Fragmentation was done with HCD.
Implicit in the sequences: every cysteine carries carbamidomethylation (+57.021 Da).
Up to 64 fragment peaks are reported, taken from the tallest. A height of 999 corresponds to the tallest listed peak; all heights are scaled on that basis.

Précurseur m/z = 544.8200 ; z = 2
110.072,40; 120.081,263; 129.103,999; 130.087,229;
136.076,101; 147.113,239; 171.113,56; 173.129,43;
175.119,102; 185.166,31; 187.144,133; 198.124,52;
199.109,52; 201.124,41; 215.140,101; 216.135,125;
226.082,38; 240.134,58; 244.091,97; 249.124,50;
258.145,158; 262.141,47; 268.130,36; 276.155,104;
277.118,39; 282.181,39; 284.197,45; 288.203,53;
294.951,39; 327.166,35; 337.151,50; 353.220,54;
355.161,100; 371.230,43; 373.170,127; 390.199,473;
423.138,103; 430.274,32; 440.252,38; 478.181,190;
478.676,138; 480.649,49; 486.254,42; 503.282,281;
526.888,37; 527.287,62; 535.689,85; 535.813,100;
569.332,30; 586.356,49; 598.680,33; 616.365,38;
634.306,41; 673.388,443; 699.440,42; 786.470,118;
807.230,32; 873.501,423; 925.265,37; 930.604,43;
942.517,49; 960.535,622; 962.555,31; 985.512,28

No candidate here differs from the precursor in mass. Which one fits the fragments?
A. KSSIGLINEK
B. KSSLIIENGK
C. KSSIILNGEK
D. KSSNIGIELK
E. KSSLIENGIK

Option A, KSSIGLINEK. Count of matched b and y ions: 13 for A, 7 for B, 8 for C, 6 for D and 7 for E.

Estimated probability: 99%
Peak annotations:
129.103  y1-18
130.087  y1-17
147.113  y1
171.113  internal-IG
173.129  internal-SI-28
198.124  b2-18
199.109  b2-17
201.124  internal-SI
216.135  b2
226.082  internal-NE-18
244.091  internal-NE
258.145  y2-18
276.155  y2
284.197  internal-IGL
371.230  internal-SIGL
373.170  y3-17
390.199  y3
486.254  y4-17
503.282  y4
535.813  prec-18^2
569.332  b6-17
586.356  b6
616.365  y5
673.388  y6
699.440  b7
786.470  y7
873.501  y8
942.517  b9
960.535  y9